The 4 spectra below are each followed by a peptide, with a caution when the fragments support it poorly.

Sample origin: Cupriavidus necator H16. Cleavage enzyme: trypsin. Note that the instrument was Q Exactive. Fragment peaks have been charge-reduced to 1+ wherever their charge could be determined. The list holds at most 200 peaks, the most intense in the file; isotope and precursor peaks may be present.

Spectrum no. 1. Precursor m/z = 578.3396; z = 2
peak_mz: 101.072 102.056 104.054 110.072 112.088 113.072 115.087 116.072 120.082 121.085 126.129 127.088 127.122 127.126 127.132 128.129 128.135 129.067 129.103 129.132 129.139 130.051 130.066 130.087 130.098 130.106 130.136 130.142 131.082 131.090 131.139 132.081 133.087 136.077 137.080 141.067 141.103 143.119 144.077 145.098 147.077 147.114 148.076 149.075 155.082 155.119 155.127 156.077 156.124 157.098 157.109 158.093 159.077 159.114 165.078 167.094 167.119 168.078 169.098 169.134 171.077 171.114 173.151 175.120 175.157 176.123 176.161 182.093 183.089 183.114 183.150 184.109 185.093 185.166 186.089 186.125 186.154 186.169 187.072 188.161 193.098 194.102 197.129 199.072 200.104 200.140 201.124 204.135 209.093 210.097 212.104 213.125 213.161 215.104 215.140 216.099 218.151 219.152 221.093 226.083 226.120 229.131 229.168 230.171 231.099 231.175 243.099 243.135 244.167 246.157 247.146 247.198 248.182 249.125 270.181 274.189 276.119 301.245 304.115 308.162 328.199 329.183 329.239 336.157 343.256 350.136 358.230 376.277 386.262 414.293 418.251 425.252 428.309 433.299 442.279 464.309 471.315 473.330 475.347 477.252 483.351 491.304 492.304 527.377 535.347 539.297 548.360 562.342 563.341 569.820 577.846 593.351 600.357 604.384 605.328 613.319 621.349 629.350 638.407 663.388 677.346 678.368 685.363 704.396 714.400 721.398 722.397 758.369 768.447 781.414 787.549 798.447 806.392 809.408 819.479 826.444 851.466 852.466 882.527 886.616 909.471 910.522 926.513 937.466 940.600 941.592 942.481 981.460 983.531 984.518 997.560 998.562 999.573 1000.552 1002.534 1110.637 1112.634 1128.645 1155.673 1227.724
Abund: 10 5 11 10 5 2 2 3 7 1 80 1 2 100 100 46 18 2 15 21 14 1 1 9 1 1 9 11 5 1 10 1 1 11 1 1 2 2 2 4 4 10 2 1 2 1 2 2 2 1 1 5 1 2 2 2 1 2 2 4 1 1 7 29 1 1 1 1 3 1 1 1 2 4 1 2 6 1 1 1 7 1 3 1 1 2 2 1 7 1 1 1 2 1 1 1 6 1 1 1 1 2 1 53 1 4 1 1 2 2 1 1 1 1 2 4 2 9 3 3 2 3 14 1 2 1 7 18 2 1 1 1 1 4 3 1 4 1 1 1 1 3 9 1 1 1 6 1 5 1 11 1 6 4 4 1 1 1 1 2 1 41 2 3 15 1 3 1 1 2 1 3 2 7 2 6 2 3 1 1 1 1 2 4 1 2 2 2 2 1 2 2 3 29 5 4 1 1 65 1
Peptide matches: {"[TMT6plex]-QIENPVAR": 0.75, "something else": 0.25}
Peak assignments: 127.132 -> reporter, 127.126 -> reporter, 126.129 -> reporter, 1155.673 -> parent, 230.171 -> tag ion, 128.129 -> reporter, 175.120 -> y1, 129.132 -> reporter, 128.135 -> reporter, 714.400 -> b4, 129.139 -> reporter, 130.142 -> reporter, 131.139 -> reporter, 101.072 -> immonium Q, 130.136 -> reporter, 358.230 -> b1, 600.357 -> b3, 112.088 -> immonium R-NH3, 158.093 -> y1-NH3, 102.056 -> immonium E, 231.175 -> tag ion+i, 471.315 -> b2, 798.447 -> y7, 442.279 -> y4, 229.131 -> y2-NH3, 127.122 -> reporter, 685.363 -> y6, 328.199 -> y3-NH3, 246.157 -> y2, 910.522 -> b6, 539.297 -> y5-NH3, 425.252 -> y4-NH3, 157.109 -> y1-H2O, 176.123 -> y1+i, 882.527 -> a6

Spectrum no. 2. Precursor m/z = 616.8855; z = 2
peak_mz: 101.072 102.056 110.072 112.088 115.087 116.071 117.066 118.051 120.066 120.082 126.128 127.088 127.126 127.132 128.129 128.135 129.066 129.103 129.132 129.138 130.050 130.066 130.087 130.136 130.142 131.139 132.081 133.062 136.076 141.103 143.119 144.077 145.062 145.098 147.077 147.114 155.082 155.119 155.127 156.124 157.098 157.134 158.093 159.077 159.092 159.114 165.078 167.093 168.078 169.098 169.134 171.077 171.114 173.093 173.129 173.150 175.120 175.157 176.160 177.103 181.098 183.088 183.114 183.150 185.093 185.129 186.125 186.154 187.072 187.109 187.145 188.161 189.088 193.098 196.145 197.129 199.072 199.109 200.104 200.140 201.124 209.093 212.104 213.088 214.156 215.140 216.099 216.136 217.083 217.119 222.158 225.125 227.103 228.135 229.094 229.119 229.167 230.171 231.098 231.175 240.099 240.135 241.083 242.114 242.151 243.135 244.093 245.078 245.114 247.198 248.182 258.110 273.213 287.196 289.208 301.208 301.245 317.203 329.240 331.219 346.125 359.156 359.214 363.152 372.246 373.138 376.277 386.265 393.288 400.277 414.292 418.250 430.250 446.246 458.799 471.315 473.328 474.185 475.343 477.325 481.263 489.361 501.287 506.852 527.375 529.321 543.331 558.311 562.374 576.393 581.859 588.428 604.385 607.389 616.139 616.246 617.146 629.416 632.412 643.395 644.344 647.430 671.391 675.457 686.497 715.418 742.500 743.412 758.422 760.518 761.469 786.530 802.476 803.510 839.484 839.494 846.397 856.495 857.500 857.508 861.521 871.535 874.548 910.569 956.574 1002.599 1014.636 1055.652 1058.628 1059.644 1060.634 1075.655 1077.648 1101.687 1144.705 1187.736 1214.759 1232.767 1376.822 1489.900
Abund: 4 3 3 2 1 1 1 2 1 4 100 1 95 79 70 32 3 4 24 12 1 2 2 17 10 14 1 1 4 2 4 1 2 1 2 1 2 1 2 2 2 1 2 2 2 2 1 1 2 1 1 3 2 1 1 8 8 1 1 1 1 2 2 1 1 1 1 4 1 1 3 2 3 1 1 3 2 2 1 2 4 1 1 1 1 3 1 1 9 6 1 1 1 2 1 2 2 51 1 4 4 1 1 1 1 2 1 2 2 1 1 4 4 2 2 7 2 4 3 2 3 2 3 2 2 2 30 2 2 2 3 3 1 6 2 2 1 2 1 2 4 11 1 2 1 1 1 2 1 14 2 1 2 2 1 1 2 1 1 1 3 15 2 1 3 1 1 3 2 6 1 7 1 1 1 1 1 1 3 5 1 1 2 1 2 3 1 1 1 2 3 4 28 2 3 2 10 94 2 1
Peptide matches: {"[TMT6plex]-EAAGLSVK[TMT6plex]": 0.40, "something else": 0.60}
Peak assignments: 126.128 -> reporter, 127.126 -> reporter, 1232.767 -> parent, 127.132 -> reporter, 128.129 -> reporter, 230.171 -> tag ion, 128.135 -> reporter, 376.277 -> y1, 129.132 -> reporter, 130.136 -> reporter, 131.139 -> reporter, 129.138 -> reporter, 130.142 -> reporter, 231.175 -> tag ion+i, 102.056 -> immonium E, 857.500 -> b7, 359.214 -> b1, 331.219 -> a1, 758.422 -> b6, 874.548 -> y7, 558.311 -> b4, 671.391 -> b5, 430.250 -> b2, 562.374 -> y3, 839.484 -> b7-H2O, 475.343 -> y2, 803.510 -> y6, 501.287 -> b3, 675.457 -> y4

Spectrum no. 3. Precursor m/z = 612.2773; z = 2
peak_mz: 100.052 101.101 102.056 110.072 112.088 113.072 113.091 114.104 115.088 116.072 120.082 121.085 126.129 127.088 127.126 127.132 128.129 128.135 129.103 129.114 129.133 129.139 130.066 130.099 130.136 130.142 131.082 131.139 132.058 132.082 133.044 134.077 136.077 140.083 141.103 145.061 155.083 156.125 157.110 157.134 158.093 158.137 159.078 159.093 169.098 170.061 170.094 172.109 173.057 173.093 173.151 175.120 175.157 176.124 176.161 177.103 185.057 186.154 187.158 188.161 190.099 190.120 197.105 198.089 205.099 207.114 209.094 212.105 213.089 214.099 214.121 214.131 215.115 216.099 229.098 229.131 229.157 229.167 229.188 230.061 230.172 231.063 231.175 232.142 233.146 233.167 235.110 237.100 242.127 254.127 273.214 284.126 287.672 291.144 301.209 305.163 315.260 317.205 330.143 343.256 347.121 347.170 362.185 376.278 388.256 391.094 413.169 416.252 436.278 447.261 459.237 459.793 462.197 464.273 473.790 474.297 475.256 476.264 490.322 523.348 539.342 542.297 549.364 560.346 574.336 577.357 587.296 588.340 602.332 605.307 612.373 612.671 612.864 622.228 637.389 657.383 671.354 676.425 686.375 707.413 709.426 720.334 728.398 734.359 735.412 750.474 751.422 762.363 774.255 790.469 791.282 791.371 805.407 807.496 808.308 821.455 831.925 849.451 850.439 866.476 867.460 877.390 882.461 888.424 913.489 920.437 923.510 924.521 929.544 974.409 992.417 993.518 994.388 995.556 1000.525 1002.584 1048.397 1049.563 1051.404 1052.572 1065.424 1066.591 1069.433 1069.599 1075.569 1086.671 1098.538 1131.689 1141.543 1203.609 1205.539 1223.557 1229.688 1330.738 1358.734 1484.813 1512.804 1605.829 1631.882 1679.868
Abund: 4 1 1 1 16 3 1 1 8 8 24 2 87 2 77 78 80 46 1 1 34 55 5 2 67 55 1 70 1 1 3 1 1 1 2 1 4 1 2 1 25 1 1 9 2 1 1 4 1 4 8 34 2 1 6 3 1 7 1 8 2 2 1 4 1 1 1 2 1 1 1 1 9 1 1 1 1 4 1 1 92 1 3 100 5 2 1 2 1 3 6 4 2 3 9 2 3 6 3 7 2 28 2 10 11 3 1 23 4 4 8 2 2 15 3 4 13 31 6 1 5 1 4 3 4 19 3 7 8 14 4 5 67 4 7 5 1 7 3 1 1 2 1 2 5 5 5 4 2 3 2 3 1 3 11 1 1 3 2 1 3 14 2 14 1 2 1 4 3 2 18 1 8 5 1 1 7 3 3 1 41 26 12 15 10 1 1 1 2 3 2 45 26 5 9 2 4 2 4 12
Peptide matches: {"[TMT6plex]-WWC[Carbamidomethyl]N[Deamidated]DGR": 0.99}
Precursor error: +0.7 ppm | Bond coverage: 6 of 6 | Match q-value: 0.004
Peak assignments: 232.142 -> y2, 230.172 -> tag ion, 126.129 -> reporter, 128.129 -> reporter, 127.132 -> reporter, 127.126 -> reporter, 131.139 -> reporter, 130.136 -> reporter, 130.142 -> reporter, 129.139 -> reporter, 128.135 -> reporter, 1223.557 -> parent, 175.120 -> y1, 129.133 -> reporter, 347.170 -> y3, 158.093 -> y1-NH3, 416.252 -> b1, 992.417 -> b5, 112.088 -> immonium R-NH3, 877.390 -> b4, 388.256 -> a1, 808.308 -> y6, 215.115 -> y2-NH3, 159.093 -> immonium W, 602.332 -> b2, 233.146 -> y2+i, 762.363 -> b3, 574.336 -> a2, 622.228 -> y5, 330.143 -> y3-NH3, 231.175 -> tag ion+i, 133.044 -> immonium C(cam), 391.094 -> int(C[Carbamidomethyl]N[Deamidated]D), 791.282 -> y6-NH3, 157.110 -> y1-H2O, 462.197 -> y4, 974.409 -> b5-H2O, 214.131 -> y2-H2O, 176.124 -> y1+i, 113.091 -> immonium R-NH3+i, 129.114 -> immonium R

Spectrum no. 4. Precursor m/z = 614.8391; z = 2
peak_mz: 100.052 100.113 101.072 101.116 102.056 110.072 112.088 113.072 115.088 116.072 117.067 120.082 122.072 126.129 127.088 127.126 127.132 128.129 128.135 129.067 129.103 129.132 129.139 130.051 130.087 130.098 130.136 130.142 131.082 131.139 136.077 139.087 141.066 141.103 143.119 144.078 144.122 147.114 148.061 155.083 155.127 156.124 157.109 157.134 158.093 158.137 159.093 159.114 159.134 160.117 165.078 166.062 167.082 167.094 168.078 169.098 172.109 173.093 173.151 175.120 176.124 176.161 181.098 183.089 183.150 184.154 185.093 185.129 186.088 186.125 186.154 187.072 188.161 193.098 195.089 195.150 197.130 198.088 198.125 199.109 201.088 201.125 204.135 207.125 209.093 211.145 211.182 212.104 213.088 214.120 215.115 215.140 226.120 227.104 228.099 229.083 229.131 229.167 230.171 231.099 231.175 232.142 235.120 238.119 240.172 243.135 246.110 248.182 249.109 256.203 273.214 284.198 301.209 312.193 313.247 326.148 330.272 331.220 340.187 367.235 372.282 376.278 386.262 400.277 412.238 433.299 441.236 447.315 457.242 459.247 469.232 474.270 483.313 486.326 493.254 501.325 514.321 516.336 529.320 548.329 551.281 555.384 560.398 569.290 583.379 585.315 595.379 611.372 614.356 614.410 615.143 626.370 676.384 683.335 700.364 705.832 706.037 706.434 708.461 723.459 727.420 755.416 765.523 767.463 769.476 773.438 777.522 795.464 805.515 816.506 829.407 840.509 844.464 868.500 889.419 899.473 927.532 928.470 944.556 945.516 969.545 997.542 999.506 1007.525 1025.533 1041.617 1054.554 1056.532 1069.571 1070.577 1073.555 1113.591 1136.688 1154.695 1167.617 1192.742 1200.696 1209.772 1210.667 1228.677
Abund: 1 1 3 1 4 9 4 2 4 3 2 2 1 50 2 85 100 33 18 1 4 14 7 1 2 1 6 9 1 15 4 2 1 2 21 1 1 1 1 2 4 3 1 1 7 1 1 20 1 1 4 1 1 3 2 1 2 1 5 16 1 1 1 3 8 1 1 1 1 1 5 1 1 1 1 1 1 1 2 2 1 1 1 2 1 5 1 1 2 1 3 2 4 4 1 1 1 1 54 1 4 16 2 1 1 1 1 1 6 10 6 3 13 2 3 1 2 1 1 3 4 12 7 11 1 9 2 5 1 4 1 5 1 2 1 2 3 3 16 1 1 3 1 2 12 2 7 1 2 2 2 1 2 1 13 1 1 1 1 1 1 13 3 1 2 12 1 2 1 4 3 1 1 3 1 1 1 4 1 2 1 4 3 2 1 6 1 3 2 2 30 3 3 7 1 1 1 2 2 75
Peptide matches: {"[TMT6plex]-AVEPELEGR": 0.99}
Precursor error: -2.1 ppm | Bond coverage: 8 of 8 | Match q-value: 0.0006 | Specificity: one end was not made by the enzyme
Peak assignments: 127.132 -> reporter, 127.126 -> reporter, 1228.677 -> parent, 230.171 -> tag ion, 126.129 -> reporter, 128.129 -> reporter, 128.135 -> reporter, 175.120 -> y1, 232.142 -> y2, 529.320 -> b3, 131.139 -> reporter, 129.132 -> reporter, 301.209 -> b1, 755.416 -> b5, 700.364 -> y6, 400.277 -> b2, 130.142 -> reporter, 129.139 -> reporter, 158.093 -> y1-NH3, 130.136 -> reporter, 273.214 -> a1, 474.270 -> y4, 112.088 -> immonium R-NH3, 928.470 -> y8, 102.056 -> immonium E, 231.175 -> tag ion+i, 997.542 -> b7, 372.282 -> a2, 215.115 -> y2-NH3, 868.500 -> b6, 829.407 -> y7, 501.325 -> a3, 727.420 -> a5, 176.124 -> y1+i, 469.232 -> int(EPEL), 840.509 -> a6, 340.187 -> int(PEL), 683.335 -> y6-NH3, 626.370 -> b4, 969.545 -> a7, 157.109 -> y1-H2O, 457.242 -> y4-NH3